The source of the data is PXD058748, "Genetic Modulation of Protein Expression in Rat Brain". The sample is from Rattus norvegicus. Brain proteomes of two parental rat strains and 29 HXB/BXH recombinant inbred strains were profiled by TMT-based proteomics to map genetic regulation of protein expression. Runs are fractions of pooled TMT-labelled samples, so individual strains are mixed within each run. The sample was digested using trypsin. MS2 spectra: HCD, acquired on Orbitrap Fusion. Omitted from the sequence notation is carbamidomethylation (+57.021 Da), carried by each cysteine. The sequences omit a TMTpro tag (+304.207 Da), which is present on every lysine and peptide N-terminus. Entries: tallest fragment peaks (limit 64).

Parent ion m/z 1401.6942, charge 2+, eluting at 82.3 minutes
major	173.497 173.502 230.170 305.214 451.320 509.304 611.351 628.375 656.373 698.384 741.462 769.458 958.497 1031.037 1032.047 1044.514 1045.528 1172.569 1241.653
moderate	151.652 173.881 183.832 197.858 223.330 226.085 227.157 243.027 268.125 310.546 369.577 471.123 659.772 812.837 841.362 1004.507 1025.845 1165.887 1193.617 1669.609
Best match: GFFICDQPYEPVSPYSCK
Conf.: 99%
Formula: C116[13C]14H190N24[15N]4O36S2
Calculated monoisotopic mass: 2801.3690 Da
Error: +1.7 ppm
Backbone bonds with an ion: 11 of 17
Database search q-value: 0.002
Measured neutral mass: 2801.374 Da
Order taken from the database: G1-F2, C5-D6, P8-E10, P11-V12, P14-Y15
Matched peaks:
| m/z | ion |
|---|---|
| 305.21 | intact tag |
| 451.32 | y1 |
| 509.30 | b2 |
| 611.35 | y2 |
| 628.38 | a3 |
| 656.37 | b3 |
| 698.38 | y3 |
| 741.46 | a4 |
| 769.46 | b4 |
| 958.50 | y5 |
| 1044.51 | b6 |
| 1045.53 | y6 |
| 1172.57 | b7 |
| 1241.65 | y8 |